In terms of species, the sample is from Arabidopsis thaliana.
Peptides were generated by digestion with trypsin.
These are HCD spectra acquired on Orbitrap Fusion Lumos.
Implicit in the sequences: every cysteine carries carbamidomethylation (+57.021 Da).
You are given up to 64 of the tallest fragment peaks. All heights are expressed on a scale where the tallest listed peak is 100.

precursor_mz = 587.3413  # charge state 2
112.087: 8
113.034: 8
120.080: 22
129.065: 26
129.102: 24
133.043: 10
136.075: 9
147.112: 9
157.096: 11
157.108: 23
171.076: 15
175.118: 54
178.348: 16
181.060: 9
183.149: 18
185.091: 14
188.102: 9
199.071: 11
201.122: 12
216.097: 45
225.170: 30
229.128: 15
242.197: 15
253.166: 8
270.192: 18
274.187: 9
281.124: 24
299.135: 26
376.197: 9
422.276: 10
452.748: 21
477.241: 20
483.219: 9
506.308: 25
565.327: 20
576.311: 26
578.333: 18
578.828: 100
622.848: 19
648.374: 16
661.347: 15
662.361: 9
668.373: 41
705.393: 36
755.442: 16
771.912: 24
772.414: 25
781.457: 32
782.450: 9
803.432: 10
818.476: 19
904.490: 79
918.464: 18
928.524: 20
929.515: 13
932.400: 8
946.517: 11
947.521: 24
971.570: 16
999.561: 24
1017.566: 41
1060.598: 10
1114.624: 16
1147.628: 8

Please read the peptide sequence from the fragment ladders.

A neutral mass of 1172.668 Da follows from the precursor at m/z 587.3413 with charge 2+.

From a start of water plus a proton (19.018), the y ions read from the C-terminal end:
y1 175.118: +156.100 = R
y ion 506.308: +331.190 = residues not identified by this step
y ion 904.490: +398.182 = residues not identified by this step
y ion 1017.566: +113.076 = L/I
From the final y ion to the full peptide (MH+): 156.11 = R

The b series goes from the N-terminus, and its starting value is a proton (1.007):
b2 270.192: +269.185 = perhaps L/I + R (order unknown)
b ion 668.373: +398.181 = residues not identified by this step
b ion 781.457: +113.084 = L/I
b ion 928.524: +147.067 = F
b ion 999.561: +71.037 = A
Beyond the last b ion, up to the whole peptide (MH+, less water): 156.10 = R

So far the sequence reads RL[398.181]LFAR, with masses in place of the unread parts. Read L as L or I.

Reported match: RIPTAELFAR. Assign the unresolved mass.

398.181 Da is PTAE, whose residues add up to 398.180.
The peptide's calculated mass is 1172.667 Da.

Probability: 99%
Labelled peaks: 578.828 -> precursor-NH3(2+), 904.490 -> y8, 175.118 -> y1, 1017.566 -> y9, 668.373 -> b6, 781.457 -> b7, 506.308 -> y4, 999.561 -> b9, 157.108 -> y1-H2O, 120.080 -> Imm-F, 452.748 -> y8(2+), 928.524 -> b8, 578.333 -> precursor-H2O(2+), 270.192 -> b2, 971.570 -> a9, 229.128 -> y2-NH3, 242.197 -> a2, 376.197 -> y3-NH3, 253.166 -> b2-NH3, 112.087 -> Imm-R-NH3
Likely co-fragmented peptide: TNPSNPSIELGPEFKK, 3+, precursor 586.64. Ions: 147.112 -> y1, 216.097 -> b2, 422.276 -> y3, 648.374 -> y5, 705.393 -> y6, 818.476 -> y7, 947.521 -> y8, 1060.598 -> y9, 1147.628 -> y10